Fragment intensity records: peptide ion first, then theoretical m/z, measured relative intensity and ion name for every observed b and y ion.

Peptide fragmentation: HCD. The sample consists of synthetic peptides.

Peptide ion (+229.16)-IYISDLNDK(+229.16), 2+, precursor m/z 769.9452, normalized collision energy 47
343.254 100 b1
376.276 63 y1
491.303 11 y2
506.318 53 b2
605.346 10 y3
619.402 10 b3
706.434 4 b4
718.430 12 y4
821.461 20 b5
833.457 3 y5
920.489 3 y6

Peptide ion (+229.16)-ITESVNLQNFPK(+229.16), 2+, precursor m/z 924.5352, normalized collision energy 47
343.254 76 b1
376.276 43 y1
444.302 36 b2
473.328 100 y2
573.345 62 b3
620.397 8 y3
660.377 69 b4
734.440 3 y4
759.445 23 b5
873.488 40 b6
986.572 6 b7
1114.631 2 b8

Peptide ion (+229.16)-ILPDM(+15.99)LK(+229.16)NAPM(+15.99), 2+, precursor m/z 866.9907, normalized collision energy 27
263.106 25 y2
334.143 5 y3
343.254 58 b1
456.338 92 b2
639.325 8 y9++
643.401 11 b7++
668.418 37 b4
695.867 11 y10++
700.423 15 b8++
735.941 100 b9++
784.468 5 b10++
805.444 4 y5
1065.563 12 y7
1277.643 29 y9
1390.727 11 y10
1470.875 5 b9

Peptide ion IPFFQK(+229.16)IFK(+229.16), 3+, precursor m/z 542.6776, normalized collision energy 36
211.144 12 b2
358.213 4 b3
376.276 28 y1
495.802 7 b6++
497.347 39 y4++
523.344 52 y2
561.376 48 y5++
634.910 100 y6++
636.428 26 y3
708.444 81 y7++
756.971 30 y8++

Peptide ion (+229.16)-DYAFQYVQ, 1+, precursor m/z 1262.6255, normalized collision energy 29
147.076 2 y1
246.145 1 y2
345.197 17 b1
409.208 1 y3
508.260 21 b2
537.267 1 y4
579.298 47 b3
726.366 56 b4
854.425 99 b5
1017.488 100 b6
1116.556 86 b7

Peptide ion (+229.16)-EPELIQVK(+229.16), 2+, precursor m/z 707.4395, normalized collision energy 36
359.213 100 b1
376.276 73 y1
456.266 4 b2
475.344 29 y2
528.337 3 y7++
585.308 25 b3
603.403 37 y3
698.392 29 b4
716.487 16 y4
811.476 17 b5
829.571 9 y5
939.535 12 b6
958.613 3 y6
1038.603 6 b7
1055.666 28 y7

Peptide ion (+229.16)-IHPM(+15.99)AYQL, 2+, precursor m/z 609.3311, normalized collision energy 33
132.102 4 y1
260.160 11 y2
343.254 16 b1
362.704 64 b4++
398.223 100 b5++
423.224 3 y3
479.755 40 b6++
480.313 88 b2
543.784 26 b7++
724.401 7 b4
738.349 7 y6
795.438 11 b5
958.502 14 b6

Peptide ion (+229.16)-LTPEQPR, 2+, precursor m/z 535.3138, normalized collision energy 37
175.119 41 y1
272.172 51 y2
343.254 77 b1
400.230 60 y3
444.302 99 b2
626.326 62 y5
670.397 100 b4
727.373 66 y6
798.456 69 b5

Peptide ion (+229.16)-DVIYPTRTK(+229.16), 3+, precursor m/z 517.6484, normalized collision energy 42
345.197 84 b1
376.276 35 y1
416.266 37 y5++
444.266 93 b2
477.323 41 y2
497.798 16 y6++
537.811 3 b7++
554.340 13 y7++
557.350 100 b3
603.874 57 y8++
720.413 40 b4
831.525 17 y5
994.588 12 y6
1107.672 8 y7

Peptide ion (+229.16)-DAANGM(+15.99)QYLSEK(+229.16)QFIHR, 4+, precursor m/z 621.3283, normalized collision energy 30
175.119 33 y1
312.178 6 y2
345.197 17 b1
416.234 11 b2
487.271 17 b3
529.327 11 y6++
593.848 17 y7++
601.314 50 b4
637.364 89 y8++
658.336 39 b5
693.906 100 y9++
700.389 6 y5
775.438 56 y10++
805.371 11 b6
839.467 28 y11++
933.430 6 b7